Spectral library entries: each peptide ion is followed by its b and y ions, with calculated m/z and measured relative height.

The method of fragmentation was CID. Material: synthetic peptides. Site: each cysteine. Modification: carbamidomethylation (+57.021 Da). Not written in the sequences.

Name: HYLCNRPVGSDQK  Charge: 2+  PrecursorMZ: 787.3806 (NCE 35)
275.171 22 y(2)
301.130 28 b(2)
390.198 3 y(3)
414.214 5 b(3)
477.230 1 y(4)
534.252 9 y(5)
549.269 3 b(9) 2+
580.777 4 y(10) 2+
592.785 3 b(10) 2+
633.320 2 y(6)
637.320 12 y(11) 2+
650.299 30 b(11) 2+
688.287 4 b(5)
714.328 32 b(12) 2+
718.851 46 y(12) 2+
730.373 19 y(7)
844.388 23 b(6)
886.474 6 y(8)
1000.517 7 y(9)
1040.509 10 b(8)
1097.531 2 b(9)
1160.548 13 y(10)
1184.563 5 b(10)
1273.632 31 y(11)
1299.590 100 b(11)
1427.648 3 b(12)
1436.695 5 y(12)

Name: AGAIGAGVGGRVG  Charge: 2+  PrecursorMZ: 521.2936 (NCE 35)
175.108 4 y(2)
200.103 9 b(3)
313.187 13 b(4)
331.209 5 y(3)
370.208 11 b(5)
388.230 25 y(4)
421.746 18 y(10) 2+
434.243 80 b(11) 2+
441.246 29 b(6)
445.252 90 y(5)
457.264 9 y(11) 2+
483.778 100 b(12) 2+
485.775 4 y(12) 2+
498.267 14 b(7)
544.320 19 y(6)
597.336 43 b(8)
601.342 67 y(7)
654.357 19 b(9)
672.379 24 y(8)
711.378 4 b(10)
729.400 77 y(9)
842.484 4 y(10)
867.480 23 b(11)

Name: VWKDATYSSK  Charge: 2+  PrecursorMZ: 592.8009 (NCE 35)
234.145 2 y(2)
286.155 23 b(2)
321.177 4 y(3)
414.250 2 b(3)
450.227 35 y(8) 2+
484.240 5 y(4)
529.277 10 b(4)
543.267 52 y(9) 2+
585.288 6 y(5)
600.314 1 b(5)
656.325 18 y(6)
701.362 2 b(6)
771.352 76 y(7)
864.425 3 b(7)
899.447 100 y(8)
951.457 2 b(8)
1038.489 3 b(9)
1085.526 3 y(9)

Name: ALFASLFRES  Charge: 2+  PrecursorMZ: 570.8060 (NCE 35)
185.128 6 b(2)
235.092 6 y(2)
326.177 2 y(5) 2+
332.197 18 b(3)
369.693 2 y(6) 2+
391.194 26 y(3)
403.234 21 b(4)
405.211 2 y(7) 2+
453.763 15 b(8) 2+
478.745 47 y(8) 2+
490.266 19 b(5)
518.285 48 b(9) 2+
535.287 12 y(9) 2+
538.262 100 y(4)
603.350 32 b(6)
651.346 26 y(5)
738.378 47 y(6)
750.419 16 b(7)
809.415 33 y(7)
906.520 44 b(8)
956.484 31 y(8)
1035.562 9 b(9)

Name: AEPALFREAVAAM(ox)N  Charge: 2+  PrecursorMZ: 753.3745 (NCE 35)
280.096 6 y(2)
351.133 13 y(3)
369.177 2 b(4)
393.219 1 b(7) 2+
422.170 33 y(4)
482.261 6 b(5)
521.239 16 y(5)
542.793 2 b(10) 2+
569.290 2 y(10) 2+
578.311 4 b(11) 2+
592.276 4 y(6)
604.808 2 y(11) 2+
613.830 4 b(12) 2+
629.329 8 b(6)
653.335 100 y(12) 2+
687.348 27 b(13) 2+
717.856 10 y(13) 2+
721.319 21 y(7)
785.430 8 b(7)
877.420 8 y(8)
914.473 6 b(8)
985.510 30 b(9)
1024.488 10 y(9)
1084.579 91 b(10)
1137.572 4 y(10)
1155.616 29 b(11)
1226.653 18 b(12)
1305.662 3 y(12)

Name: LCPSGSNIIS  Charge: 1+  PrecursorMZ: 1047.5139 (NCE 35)
515.228 1 b(5)
590.314 2 y(6)
602.260 4 b(6)
716.303 7 b(7)
774.399 95 y(8)
829.387 39 b(8)
934.430 3 y(9)
942.471 100 b(9)

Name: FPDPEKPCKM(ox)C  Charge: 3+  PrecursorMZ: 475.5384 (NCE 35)
179.048 2 y(1)
245.128 16 b(2)
356.135 12 y(5) 2+
360.155 28 b(3)
406.203 5 b(7) 2+
420.182 19 y(6) 2+
454.179 34 y(3)
457.208 64 b(4)
484.704 3 y(7) 2+
533.230 100 y(8) 2+
550.266 2 b(9) 2+
590.743 91 y(9) 2+
623.783 3 b(10) 2+
639.270 59 y(10) 2+
711.262 6 y(5)
714.346 3 b(6)

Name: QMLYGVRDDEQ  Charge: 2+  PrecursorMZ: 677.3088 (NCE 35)
260.106 10 b(2)
276.119 4 y(2)
373.190 25 b(3)
391.146 3 y(3)
482.239 6 b(8) 2+
491.217 41 y(8) 2+
506.173 5 y(4)
536.254 12 b(4)
539.753 5 b(9) 2+
547.759 25 y(9) 2+
593.275 2 b(5)
604.274 22 b(10) 2+
613.280 10 y(10) 2+
662.274 58 y(5)
692.344 8 b(6)
761.342 10 y(6)
818.364 100 y(7)
848.445 8 b(7)
963.472 7 b(8)
981.427 66 y(8)
1078.499 10 b(9)
1094.511 32 y(9)
1207.541 23 b(10)
1225.552 1 y(10)

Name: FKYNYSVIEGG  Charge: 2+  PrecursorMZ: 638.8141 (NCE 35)
262.103 29 y(3)
276.171 18 b(2)
375.187 61 y(4)
439.234 6 b(3)
451.724 3 b(7) 2+
474.256 14 y(5)
508.266 25 b(8) 2+
553.277 12 b(4)
561.288 59 y(6)
565.280 4 y(10) 2+
572.787 94 b(9) 2+
601.298 66 b(10) 2+
716.340 67 b(5)
724.351 16 y(7)
803.372 17 b(6)
838.394 6 y(8)
902.441 83 b(7)
1001.457 26 y(9)
1015.525 100 b(8)
1144.567 24 b(9)

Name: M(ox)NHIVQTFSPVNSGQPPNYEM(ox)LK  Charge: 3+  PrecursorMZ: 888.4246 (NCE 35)
407.232 2 y(3)
455.721 1 y(7) 2+
504.247 45 y(8) 2+
512.229 1 b(4)
536.275 3 y(4)
611.297 3 b(5)
635.816 2 b(11) 2+
692.838 3 b(12) 2+
697.324 2 y(12) 2+
699.338 3 y(5)
736.354 8 b(13) 2+
739.356 4 b(6)
746.859 2 y(13) 2+
764.864 3 b(14) 2+
795.385 14 y(14) 2+
813.381 2 y(6)
828.894 78 b(15) 2+
838.901 4 y(15) 2+
840.403 3 b(7)
877.420 7 b(16) 2+
910.434 5 y(7)
982.968 2 b(18) 2+
987.472 7 b(8)
1007.487 100 y(8)
1026.988 2 y(18) 2+
1064.500 4 b(19) 2+
1074.504 13 b(9)
1076.523 2 y(19) 2+
1129.021 3 b(20) 2+
1135.545 3 y(9)
1192.567 4 y(10)
1201.594 1 y(21) 2+
1259.080 3 b(22) 2+
1270.625 4 b(11)
1279.599 3 y(11)
1384.668 1 b(12)
1393.642 2 y(12)
1528.721 2 b(14)
1656.780 14 b(15)